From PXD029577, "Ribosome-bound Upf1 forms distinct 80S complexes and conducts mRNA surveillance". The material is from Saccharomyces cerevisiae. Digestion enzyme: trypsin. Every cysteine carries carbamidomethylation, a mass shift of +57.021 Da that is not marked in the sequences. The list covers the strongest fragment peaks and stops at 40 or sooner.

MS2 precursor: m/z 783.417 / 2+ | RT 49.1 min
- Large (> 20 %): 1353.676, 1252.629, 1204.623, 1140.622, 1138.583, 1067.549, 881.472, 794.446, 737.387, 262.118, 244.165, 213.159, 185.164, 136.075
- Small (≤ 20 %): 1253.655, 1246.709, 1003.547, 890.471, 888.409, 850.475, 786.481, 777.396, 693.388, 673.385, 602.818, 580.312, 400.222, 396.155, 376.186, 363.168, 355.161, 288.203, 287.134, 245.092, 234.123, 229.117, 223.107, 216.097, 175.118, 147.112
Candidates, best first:
1) VLTNAWSTLYEIR - high
Chemical formula: C72H112N18O21 | Calculated mass: 1564.8249 Da | Backbone bonds with an ion: 10 of 12 | From protein: Cargo-transport protein YPP1 (YPP1, P46951) | Measured neutral mass: 1564.819 Da | Residues whose order the peaks leave open: V1-L2, Y10-E11
Identified fragments:
ion	m/z
y1	175.12
y2	288.20
y4	580.31
y5	693.39
y6	794.45
y7	881.47
y8	1067.55
y9	1138.58
y10	1252.63
y11	1353.68
b2	213.16
y3-NH3	400.22
a2	185.16
int. TN	216.10
int. TNA	287.13
immonium Y	136.08